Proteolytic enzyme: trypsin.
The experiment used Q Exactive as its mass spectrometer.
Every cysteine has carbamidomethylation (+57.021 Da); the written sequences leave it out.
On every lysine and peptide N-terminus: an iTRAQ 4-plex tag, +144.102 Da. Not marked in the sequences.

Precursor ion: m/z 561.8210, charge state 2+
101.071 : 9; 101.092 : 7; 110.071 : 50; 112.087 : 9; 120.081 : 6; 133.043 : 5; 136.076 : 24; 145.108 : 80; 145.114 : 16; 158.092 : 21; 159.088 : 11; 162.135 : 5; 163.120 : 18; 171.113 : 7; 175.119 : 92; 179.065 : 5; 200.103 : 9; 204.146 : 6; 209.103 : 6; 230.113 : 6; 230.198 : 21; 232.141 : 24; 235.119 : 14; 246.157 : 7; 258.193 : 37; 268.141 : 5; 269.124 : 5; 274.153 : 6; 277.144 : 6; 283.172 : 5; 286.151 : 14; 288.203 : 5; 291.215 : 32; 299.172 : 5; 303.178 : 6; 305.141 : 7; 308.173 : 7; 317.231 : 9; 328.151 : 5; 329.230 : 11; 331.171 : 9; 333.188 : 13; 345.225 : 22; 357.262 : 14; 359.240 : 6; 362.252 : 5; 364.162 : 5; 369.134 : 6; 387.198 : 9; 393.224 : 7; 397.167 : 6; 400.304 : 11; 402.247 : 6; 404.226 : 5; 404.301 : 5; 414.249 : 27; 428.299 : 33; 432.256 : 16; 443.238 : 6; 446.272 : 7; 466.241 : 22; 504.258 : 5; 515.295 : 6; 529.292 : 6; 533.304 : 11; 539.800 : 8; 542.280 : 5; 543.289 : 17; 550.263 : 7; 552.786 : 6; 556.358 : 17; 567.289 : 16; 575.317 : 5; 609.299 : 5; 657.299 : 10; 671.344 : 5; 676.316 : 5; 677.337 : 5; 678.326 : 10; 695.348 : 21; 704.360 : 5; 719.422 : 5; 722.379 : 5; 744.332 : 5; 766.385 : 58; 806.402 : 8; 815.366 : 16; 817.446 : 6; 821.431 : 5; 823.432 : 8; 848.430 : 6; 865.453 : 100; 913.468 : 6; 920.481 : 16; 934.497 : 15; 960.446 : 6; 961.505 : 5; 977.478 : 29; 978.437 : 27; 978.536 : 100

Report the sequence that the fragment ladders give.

From precursor m/z 561.8210 and charge 2+, the neutral mass comes to 1121.627 Da.

y series from the C-terminal end, starting value H2O + H+ (19.018):
y1 175.119: +156.101 = R
y2 303.178: +128.059 = Q
y3 404.226: +101.048 = T
y4 567.289: +163.063 = Y
y5 695.348: +128.059 = Q
y6 766.385: +71.037 = A
y7 865.453: +99.068 = V
Spacing between the final y ion and MH+: 257.18 = L/I with the terminal +144.10

The b ions, taken from the N-terminus, build up from a proton (1.007):
b1 258.193: +257.186 = L/I with the terminal +144.10
b2 357.262: +99.069 = V
b3 428.299: +71.037 = A
b4 556.358: +128.059 = Q
b5 719.422: +163.064 = Y
Remaining mass between the last b ion and MH+ - H2O: 385.20 = an open gap

So the match is IVAQYTQR, and its mass works out to 1121.631 Da. The ladders do not distinguish L from I.

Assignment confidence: almost certain
Ions assigned:
| m/z | ion |
|---|---|
| 175.12 | y1 |
| 303.18 | y2 |
| 404.23 | y3 |
| 567.29 | y4 |
| 695.35 | y5 |
| 766.39 | y6 |
| 865.45 | y7 |
| 258.19 | b1 |
| 357.26 | b2 |
| 428.30 | b3 |
| 556.36 | b4 |
| 719.42 | b5 |
| 158.09 | y1-17 |
| 286.15 | y2-17 |
| 387.20 | y3-17 |
| 550.26 | y4-17 |
| 677.34 | y5-18 |
| 678.33 | y5-17 |
| 848.43 | y7-17 |
| 230.20 | a1 |
| 400.30 | a3 |
| 299.17 | VAQ internal |
| 101.07 | imm Q |
| 112.09 | imm R-17 |
| 136.08 | imm Y |
| 145.11 | whole tag |